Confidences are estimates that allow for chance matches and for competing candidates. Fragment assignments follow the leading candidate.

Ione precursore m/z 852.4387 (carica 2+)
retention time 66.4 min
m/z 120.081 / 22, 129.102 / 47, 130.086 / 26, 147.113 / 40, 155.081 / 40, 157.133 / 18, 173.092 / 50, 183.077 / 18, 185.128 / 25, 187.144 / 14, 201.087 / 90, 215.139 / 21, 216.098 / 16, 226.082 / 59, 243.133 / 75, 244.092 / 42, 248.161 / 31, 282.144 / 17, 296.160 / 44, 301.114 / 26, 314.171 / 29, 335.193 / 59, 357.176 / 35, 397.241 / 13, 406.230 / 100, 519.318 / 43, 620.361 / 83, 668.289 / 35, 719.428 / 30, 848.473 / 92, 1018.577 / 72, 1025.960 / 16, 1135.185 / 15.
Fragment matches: y1 147.113 | y2 248.161 | y3 335.193 | y4 406.230 | y5 519.318 | y6 620.361 | y7 719.428 | y8 848.473 | y10 1018.577 | b2 201.087 | b3 314.171 | y1-H2O 129.102 | y1-NH3 130.086 | b2-H2O 183.077 | b3-H2O 296.160 | b6-H2O 668.289 | a2 173.092 | internal AL-CO 157.133 | internal AL 185.128 | internal TI-CO 187.144 | internal TI 215.139 | internal EN-CO 216.098 | internal EN-H2O 226.082 | internal LE 243.133 | internal EN 244.092 | internal NEG 301.114 | internal LEN 357.176
What it could be: {"EALENEGIEVTIASTK": "99%"}
Modifications: none
Mass error: +0.2 ppm
Intensity explained: 91%
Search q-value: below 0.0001
Order not shown by the fragments: E1-A2, E4-E6, G7-I8

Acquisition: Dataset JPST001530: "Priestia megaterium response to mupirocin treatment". Sample species: Priestia megaterium NBRC 15308 = ATCC 14581. The sample: strain: NBRC 15308 (ATCC 14581). Peptides were generated by digestion with trypsin. Which instrument? Q Exactive.